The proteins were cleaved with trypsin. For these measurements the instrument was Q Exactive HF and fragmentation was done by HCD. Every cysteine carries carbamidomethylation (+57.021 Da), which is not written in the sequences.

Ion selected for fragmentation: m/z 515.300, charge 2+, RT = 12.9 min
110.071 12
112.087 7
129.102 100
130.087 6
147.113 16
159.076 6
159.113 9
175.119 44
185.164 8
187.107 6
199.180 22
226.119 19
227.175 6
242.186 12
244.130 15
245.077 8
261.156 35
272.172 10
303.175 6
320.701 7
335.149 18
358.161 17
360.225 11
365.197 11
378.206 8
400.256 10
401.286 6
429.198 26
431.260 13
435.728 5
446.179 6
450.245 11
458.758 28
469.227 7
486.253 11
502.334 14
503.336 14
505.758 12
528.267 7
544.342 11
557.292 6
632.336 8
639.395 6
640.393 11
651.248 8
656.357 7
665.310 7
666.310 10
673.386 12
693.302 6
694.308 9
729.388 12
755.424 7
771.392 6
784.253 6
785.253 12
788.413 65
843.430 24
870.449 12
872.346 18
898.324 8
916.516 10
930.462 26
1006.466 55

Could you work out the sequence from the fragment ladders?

A precursor at m/z 515.300 with charge 2+ means a neutral mass of 1028.585 Da.

The y-ion series, read from the C-terminus, with a start of 19.018 (water plus a proton):
y1 147.113: +128.095 = K
y2 261.156: +114.043 = N
y3 360.225: +99.069 = V
y4 431.260: +71.035 = A
y5 544.342: +113.082 = L/I
y6 673.386: +129.044 = E
y7 788.413: +115.027 = D
y8 916.516: +128.103 = K
From the end of the y ladder to the whole peptide (MH+): 113.08 = L/I

In the b series, reading runs from the N-terminus and begins at a proton (1.007):
b2 242.186: +241.179 = a mass that would fit K + L/I
b4 486.253: +244.067 = a mass that would fit D + E

Matched to LKDELAVNK, 1028.587 Da calc. Caveat: nothing in these steps tells L from I.

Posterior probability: 99%
Peak labels:
y1-H2O 129.102
y7 788.413
y2 261.156
y8++ 458.758
int DELA 429.198
int DEL 358.161
y1 147.113
y2-NH3 244.130
y4 431.260
b2 242.186
y6 673.386
y8-NH3++ 450.245
b4 486.253
y3 360.225
y5 544.342
y8 916.516
y6-NH3 656.357
b4-NH3 469.227
y1-NH3 130.087
y7-NH3 771.392
Probably mixed in: VSGGPSLEQR, charge 2, m/z 515.27; its peaks: y1 175.119, b2 187.107, y2 303.175, y5 632.336, y6 729.388, y8 843.430, y9 930.462